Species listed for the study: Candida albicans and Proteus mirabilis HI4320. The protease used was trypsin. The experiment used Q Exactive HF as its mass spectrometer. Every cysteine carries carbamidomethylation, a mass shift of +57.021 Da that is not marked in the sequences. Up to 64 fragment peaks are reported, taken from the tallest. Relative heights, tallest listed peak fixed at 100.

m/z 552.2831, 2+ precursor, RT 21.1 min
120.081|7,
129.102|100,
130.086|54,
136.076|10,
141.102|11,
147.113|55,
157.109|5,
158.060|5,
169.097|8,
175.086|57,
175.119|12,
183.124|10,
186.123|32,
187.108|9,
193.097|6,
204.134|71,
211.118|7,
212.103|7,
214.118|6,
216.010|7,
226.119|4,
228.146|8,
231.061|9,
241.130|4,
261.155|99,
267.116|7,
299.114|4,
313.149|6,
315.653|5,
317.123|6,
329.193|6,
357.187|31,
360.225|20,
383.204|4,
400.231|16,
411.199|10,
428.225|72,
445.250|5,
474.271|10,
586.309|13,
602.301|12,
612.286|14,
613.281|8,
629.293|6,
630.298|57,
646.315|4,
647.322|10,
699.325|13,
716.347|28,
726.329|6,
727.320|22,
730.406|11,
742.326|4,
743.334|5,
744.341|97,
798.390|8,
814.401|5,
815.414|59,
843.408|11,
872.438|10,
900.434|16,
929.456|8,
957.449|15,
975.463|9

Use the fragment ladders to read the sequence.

Precursor neutral mass is 1102.552 Da (m/z 552.2831, charge state 2+).

y series, read from the C-terminus, starting from water plus a proton (19.018):
y1 147.113: +128.095 = K
y2 204.134: +57.021 = G
y3 261.155: +57.021 = G
y4 360.225: +99.070 = V
y5 474.271: +114.046 = N
How far from the last y ion to MH+? 629.29 = unidentified residues

b series from the N-terminal end, starting value H+ (1.007):
b2 228.146: +227.139 = a gap that could be A + R, or L/I + N, or Q + V
b3 357.187: +129.041 = E
b4 428.225: +71.038 = A
b? 630.298: +202.073 = a gap that could be A + M, or D + S
b? 744.341: +114.043 = N
b? 843.408: +99.067 = V
b? 900.434: +57.026 = G
b? 957.449: +57.015 = G
What is left from the last b ion to MH+ less water: 128.10 = K

These singly charged ions give only part of the sequence: [227.139 Da]EA[202.073 Da]NVGGK.

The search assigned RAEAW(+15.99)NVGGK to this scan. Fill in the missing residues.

227.139 Da is RA, whose residues add up to 227.138.
202.073 Da is W(+15.99), whose residues add up to 202.074.
Calculated mass 1102.552 Da; observed 1102.552 Da.

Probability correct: 90%
What each peak is: 129.102 = y1-H2O; 130.086 = y1-NH3; 147.113 = y1; 186.123 = y2-H2O; 187.108 = y2-NH3; 204.134 = y2; 211.118 = b2-NH3; 214.118 = int NV; 228.146 = b2; 261.155 = y3; 315.653 = b5²⁺; 317.123 = int W(+15.99)N; 329.193 = a3; 357.187 = b3; 360.225 = y4; 400.231 = a4; 411.199 = b4-NH3; 428.225 = b4; 474.271 = y5; 602.301 = a5; 612.286 = b5-H2O; 630.298 = b5; 716.347 = a6; 726.329 = b6-H2O; 727.320 = b6-NH3; 744.341 = b6; 815.414 = a7; 843.408 = b7; 872.438 = a8; 900.434 = b8; 929.456 = a9; 957.449 = b9